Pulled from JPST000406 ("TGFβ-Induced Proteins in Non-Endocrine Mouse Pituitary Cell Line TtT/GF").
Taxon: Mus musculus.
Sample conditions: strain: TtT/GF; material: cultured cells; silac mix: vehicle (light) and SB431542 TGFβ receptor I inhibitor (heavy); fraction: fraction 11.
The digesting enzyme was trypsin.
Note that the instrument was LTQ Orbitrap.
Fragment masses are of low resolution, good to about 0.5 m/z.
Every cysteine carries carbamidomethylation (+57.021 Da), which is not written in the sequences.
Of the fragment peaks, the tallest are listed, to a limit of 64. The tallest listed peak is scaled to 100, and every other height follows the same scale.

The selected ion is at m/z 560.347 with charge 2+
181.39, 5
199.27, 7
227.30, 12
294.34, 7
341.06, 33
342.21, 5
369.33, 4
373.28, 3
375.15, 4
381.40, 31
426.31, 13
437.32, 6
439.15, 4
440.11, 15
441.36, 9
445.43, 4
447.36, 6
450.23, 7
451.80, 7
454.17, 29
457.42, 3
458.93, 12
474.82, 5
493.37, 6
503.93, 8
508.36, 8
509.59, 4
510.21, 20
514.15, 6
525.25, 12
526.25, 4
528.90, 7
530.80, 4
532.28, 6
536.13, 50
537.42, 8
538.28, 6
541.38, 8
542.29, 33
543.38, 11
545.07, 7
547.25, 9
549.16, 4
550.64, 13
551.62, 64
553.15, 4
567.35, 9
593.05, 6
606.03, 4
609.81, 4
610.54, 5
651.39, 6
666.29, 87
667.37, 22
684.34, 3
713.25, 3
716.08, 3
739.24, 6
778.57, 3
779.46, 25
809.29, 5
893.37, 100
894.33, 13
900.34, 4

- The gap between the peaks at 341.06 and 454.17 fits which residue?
  The interval measures 113.11 and matches leucine or isoleucine (L/I), residue mass 113.08.

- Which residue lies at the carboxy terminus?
  Arginine, symbol R.

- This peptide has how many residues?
  Residue count: 10.

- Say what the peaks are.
  * 294.34 = y2
* 381.40 = y3
* 510.21 = y4
* 567.35 = y5
* 666.29 = y6
* 779.46 = y7
* 893.37 = y8
* 503.93 = y9++
* 227.30 = b2
* 341.06 = b3
* 454.17 = b4
* 553.15 = b5
* 739.24 = b7
* 549.16 = y5-H2O
* 437.32 = b4-NH3
* 809.29 = b8-NH3
* 426.31 = a4
* 551.62 = precursor-H2O++
* 667.37 = y6 isotope
* 894.33 = y8 isotope

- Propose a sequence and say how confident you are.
  LINLVGESLR[Label:13C(6)]
Probability correct: 0.99
Lower-ranked matches: none

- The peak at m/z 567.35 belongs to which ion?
  That peak, m/z 567.35, is y5: the last 5 residues (GESLR), charge 1+.